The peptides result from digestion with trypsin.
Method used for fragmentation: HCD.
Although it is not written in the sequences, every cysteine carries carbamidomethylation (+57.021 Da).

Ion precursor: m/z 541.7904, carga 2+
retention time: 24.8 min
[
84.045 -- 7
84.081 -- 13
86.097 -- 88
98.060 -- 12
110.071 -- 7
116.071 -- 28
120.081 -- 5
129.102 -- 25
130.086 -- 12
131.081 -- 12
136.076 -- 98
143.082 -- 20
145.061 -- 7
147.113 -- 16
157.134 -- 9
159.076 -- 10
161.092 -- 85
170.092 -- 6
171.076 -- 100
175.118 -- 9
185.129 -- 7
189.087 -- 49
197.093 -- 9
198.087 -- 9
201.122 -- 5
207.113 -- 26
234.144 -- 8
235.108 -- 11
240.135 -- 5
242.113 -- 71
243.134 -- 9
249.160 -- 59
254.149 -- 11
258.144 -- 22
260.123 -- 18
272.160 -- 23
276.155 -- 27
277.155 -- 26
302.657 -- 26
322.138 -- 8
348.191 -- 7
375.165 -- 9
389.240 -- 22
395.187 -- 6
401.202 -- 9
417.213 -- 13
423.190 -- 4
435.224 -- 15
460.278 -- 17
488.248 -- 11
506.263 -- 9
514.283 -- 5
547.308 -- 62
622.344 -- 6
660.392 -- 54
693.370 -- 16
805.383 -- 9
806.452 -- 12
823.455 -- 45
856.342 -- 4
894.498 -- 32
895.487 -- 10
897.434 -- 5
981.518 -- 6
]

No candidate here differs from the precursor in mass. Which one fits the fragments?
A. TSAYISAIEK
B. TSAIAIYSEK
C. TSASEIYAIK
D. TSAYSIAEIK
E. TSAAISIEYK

A fits best.

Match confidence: 99%
Labelled peaks: b2-H2O = 171.076, Y immonium = 136.076, L/I immonium = 86.097, a2 = 161.092, b3-H2O = 242.113, y5 = 547.308, int(YI-CO) = 249.160, y6 = 660.392, b2 = 189.087, y7 = 823.455, y8 = 894.498, y2 = 276.155, int(YI) = 277.155, int(AY-CO) = 207.113, y1-H2O = 129.102, int(ISA) = 272.160, y2-H2O = 258.144, y3 = 389.240, b3 = 260.123, y4 = 460.278, y1 = 147.113, int(SAYI) = 435.224, K-NH3 immonium = 84.081, int(SA-CO) = 131.081, y1-NH3 = 130.086, int(ISA-H2O) = 254.149, int(AY) = 235.108, int(SA) = 159.076, int(AI-CO) = 157.134, int(IE) = 243.134, int(SAIE) = 401.202, int(SAY) = 322.138, int(AI) = 185.129, E-H2O immonium = 84.045, int(AYI) = 348.191, y9 = 981.518, int(IS) = 201.122, b4 = 423.190